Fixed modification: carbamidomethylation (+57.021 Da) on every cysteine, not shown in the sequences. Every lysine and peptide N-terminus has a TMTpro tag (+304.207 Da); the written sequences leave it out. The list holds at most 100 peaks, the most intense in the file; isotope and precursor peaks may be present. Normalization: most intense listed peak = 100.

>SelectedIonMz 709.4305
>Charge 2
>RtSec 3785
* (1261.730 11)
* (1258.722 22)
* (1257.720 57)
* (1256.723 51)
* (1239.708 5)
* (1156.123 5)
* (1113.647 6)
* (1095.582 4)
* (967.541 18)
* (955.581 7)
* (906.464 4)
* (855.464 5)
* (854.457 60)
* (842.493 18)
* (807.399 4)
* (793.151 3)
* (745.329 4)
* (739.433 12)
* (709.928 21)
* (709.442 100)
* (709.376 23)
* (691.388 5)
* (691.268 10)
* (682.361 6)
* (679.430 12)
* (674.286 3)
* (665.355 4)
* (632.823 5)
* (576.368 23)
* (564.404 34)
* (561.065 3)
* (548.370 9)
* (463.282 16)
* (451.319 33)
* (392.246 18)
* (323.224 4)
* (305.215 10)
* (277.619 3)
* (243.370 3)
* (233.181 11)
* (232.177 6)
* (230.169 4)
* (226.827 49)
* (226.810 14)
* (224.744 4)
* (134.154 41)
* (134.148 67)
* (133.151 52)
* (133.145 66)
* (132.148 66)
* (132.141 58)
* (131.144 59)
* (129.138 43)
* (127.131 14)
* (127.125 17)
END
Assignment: SAIYDIK [high]
Modified residues: only the fixed ones; Molecular formula: C53[13C]14H110N10[15N]4O18; Calculated monoisotopic mass: 1416.8474 Da; Intensity explained: 62%; Bonds covered: 6 of 6; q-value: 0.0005; Neutral mass: 1416.846 Da
Identified fragments:
134.148	tag reporter
133.145	tag reporter
132.148	tag reporter
854.457	b5
131.144	tag reporter
132.141	tag reporter
133.151	tag reporter
129.138	tag reporter
134.154	tag reporter
564.404	y2
451.319	y1
576.368	b3
967.541	b6
842.493	y4
392.246	b1
127.125	tag reporter
463.282	b2
127.131	tag reporter
679.430	y3
739.433	b4
305.215	whole tag
548.370	a3
955.581	y5
855.464	b5 iso1

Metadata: Protease for the digest: trypsin. The experiment used Orbitrap Fusion Lumos as its mass spectrometer.